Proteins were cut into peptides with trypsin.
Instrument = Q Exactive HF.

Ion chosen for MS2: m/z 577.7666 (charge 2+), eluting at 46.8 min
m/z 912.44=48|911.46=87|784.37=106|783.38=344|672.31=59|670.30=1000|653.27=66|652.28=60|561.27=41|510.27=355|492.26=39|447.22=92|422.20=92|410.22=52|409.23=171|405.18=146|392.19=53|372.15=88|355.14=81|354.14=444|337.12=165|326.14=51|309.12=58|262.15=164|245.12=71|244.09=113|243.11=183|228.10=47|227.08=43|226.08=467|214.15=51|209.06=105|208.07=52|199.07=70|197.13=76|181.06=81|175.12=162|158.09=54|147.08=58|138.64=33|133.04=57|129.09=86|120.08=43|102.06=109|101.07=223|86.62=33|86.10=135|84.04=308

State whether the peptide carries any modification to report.
Yes. Modification list: carbamidomethylation on C5.

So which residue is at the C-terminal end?
It is arginine (R).

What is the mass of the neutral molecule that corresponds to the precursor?
1153.519 Da. Working: subtract the proton mass 1.00728 from the m/z, then multiply by 2.

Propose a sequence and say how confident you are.
ENQIC(+57.02)TFSR (0.99)

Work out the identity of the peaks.
84.04 imm. E-H2O, 86.10 imm. L/I, 101.07 imm. Q, 102.06 a1, 120.08 imm. F, 133.04 imm. C(cam), 158.09 y1-NH3, 175.12 y1, 226.08 b2-H2O, 243.11 internal NQ, 244.09 b2, 245.12 y2-NH3, 262.15 y2, 354.14 b3-H2O, 372.15 b3, 392.19 y6^2, 409.23 y3, 447.22 y7-H2O^2, 492.26 y4-H2O, 510.27 y4, 652.28 y5-H2O, 653.27 y5-NH3, 670.30 y5, 783.38 y6, 911.46 y7

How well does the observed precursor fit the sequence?
0.0 ppm, based on a calculated m/z of 577.7666.

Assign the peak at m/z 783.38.
m/z 783.38 is y6: the last 6 residues (ICTFSR), charge 1+.

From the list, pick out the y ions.
y1, y2, y3, y4, y5, y6 and y7.